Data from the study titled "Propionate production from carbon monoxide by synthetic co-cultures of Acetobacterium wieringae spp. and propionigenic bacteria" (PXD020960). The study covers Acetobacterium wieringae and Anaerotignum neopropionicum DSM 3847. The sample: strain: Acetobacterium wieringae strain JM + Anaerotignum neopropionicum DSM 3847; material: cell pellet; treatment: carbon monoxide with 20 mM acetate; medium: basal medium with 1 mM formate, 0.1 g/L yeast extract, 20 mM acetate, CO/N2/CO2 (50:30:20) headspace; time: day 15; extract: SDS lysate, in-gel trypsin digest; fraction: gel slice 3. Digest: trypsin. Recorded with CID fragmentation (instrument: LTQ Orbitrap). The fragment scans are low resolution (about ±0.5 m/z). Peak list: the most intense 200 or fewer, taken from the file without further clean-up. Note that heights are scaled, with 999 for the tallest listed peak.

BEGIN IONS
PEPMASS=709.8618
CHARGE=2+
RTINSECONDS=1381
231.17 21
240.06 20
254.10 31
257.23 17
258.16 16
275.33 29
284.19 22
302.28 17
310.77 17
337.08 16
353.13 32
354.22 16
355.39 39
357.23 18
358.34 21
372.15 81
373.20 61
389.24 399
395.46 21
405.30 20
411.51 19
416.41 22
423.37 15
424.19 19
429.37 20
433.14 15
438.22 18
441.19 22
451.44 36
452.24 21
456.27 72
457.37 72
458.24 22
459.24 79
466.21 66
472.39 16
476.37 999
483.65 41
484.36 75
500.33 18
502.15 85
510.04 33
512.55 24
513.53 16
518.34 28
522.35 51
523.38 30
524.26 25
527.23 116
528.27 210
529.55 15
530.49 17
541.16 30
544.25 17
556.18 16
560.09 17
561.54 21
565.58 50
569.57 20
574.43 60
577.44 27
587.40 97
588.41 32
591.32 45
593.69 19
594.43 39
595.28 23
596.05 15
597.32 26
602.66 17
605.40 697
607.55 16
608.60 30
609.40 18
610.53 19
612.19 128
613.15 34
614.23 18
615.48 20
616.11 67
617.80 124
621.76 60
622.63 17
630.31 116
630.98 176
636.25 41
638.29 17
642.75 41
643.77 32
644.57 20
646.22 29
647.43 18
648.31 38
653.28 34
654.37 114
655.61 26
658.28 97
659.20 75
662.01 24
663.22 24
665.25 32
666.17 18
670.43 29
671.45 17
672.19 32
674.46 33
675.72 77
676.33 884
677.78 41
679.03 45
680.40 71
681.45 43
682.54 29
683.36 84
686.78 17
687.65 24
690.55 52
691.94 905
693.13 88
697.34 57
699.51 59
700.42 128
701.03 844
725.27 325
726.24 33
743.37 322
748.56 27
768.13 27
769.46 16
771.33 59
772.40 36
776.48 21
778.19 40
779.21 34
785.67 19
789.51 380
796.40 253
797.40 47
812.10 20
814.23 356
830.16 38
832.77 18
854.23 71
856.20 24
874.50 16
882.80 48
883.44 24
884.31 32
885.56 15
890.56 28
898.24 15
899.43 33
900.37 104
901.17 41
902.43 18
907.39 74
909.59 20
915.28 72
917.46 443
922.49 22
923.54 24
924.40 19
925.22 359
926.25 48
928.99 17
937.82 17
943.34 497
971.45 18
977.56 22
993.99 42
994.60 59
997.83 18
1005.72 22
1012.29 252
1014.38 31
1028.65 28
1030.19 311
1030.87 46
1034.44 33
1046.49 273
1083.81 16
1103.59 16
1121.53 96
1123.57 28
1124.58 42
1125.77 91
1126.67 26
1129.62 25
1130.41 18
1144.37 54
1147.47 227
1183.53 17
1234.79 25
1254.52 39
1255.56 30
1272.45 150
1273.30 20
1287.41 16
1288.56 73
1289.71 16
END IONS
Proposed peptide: ASLTEQLAESNQK
Confidence: 99%
PTMs: none
Chemical formula: C58H99N17O24
Calculated mass: 1417.7049 Da
Precursor error: +2.9 ppm
Share of listed intensity explained: 50%
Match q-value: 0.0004
Observed mass: 1417.709 Da
Termini: one end was not made by the enzyme
Fragment ions:
254.10 → b_3-H2O+
372.15 → y_3-NH3+
389.24 → y_3+
476.37 → y_4+
502.15 → b_5+
587.40 → y_5-H2O+
588.41 → y_5-H2O+ 13C
605.40 → y_5+
612.19 → b_6-H2O+
630.31 → b_6+
630.98 → y_11++
658.28 → y_6-H2O+
676.33 → y_6+
701.03 → p-H2O++
743.37 → b_7+
789.51 → y_7+
796.40 → b_8-H2O+
814.23 → b_8+
899.43 → y_8-H2O+
900.37 → y_8-NH3+
917.46 → y_8+
943.34 → b_9+
1012.29 → b_10-H2O+
1046.49 → y_9+
1147.47 → y_10+
1272.45 → b_12+
1273.30 → b_12+ 13C